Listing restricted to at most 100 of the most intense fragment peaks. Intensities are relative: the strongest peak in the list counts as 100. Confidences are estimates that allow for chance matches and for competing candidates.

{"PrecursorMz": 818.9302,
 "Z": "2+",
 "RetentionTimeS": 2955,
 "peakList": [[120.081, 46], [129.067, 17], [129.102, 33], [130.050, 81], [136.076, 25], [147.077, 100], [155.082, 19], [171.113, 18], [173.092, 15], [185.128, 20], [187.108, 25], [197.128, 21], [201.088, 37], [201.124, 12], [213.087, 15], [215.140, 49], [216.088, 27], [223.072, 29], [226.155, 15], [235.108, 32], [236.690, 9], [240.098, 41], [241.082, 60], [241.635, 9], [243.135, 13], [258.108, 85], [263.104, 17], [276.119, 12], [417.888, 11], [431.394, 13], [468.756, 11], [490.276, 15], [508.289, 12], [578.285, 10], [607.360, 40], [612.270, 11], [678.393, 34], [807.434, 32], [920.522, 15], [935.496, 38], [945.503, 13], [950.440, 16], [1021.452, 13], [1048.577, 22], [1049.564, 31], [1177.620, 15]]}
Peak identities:
y1+ +Q: 147.077
y2+ +E: 276.119
b2+ +EL: 243.135
b9+: 920.522
b10+ +E: 1049.564
b11+ +Q: 1177.620
y1-H2O+: 129.067
y1-NH3+: 130.050
y2-H2O+: 258.108
a2+: 215.140
PGPKQ internal: 508.289
PGPKQV internal: 607.360
Possible peptides:
#1 ELPGPKQVAEQLAEQ, probability 85%
Mods: none
Elemental formula: C71H117N19O25
Precursor error: -0.6 ppm
Explained intensity: 38%
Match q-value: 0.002

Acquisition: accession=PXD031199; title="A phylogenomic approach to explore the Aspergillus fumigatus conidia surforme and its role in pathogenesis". Sample details: material: conidial surface peptides (trypsin shaving); medium: potato dextrose agar. Digestion enzyme: trypsin. Acquisition instrument: Q Exactive HF.